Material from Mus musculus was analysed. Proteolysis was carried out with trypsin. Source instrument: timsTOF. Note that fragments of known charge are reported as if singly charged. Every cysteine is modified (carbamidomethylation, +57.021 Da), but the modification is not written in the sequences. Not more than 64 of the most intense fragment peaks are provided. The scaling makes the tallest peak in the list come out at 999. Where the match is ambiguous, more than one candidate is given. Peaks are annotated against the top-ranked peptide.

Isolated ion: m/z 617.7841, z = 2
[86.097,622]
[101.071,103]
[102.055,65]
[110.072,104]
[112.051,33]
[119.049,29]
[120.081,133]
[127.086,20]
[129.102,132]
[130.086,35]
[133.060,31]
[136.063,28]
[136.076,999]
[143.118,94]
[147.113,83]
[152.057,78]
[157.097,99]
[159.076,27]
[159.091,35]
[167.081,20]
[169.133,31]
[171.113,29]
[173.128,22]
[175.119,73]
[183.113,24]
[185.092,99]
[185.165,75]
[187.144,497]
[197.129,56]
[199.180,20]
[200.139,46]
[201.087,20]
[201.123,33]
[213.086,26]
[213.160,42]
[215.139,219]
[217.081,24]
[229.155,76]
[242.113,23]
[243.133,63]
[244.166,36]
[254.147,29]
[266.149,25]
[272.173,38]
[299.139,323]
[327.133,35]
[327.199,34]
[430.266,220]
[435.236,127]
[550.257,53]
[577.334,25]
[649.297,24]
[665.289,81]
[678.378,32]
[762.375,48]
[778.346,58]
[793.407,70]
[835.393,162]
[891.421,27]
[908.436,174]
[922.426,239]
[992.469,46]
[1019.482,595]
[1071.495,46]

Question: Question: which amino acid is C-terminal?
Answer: Lysine [K].

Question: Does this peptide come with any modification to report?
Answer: No, none to report.

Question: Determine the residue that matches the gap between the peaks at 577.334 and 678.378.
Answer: gap=101.044; residue=threonine (T); residue mass=101.048

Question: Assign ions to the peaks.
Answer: y1 (147.113), y4 (430.266), y5 (577.334), y6 (678.378), y7 (793.407), y8 (908.436), y9 (1071.495), b2 (327.133), y1-H2O (129.102), y1-NH3 (130.086), y2-NH3 (229.155), a2 (299.139), Imm-F (120.081), Imm-Y (136.076)

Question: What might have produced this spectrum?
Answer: YYDDTFPSVK
Est. probability: 99%

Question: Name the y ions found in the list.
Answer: y1, y4, y5, y6, y7, y8 and y9.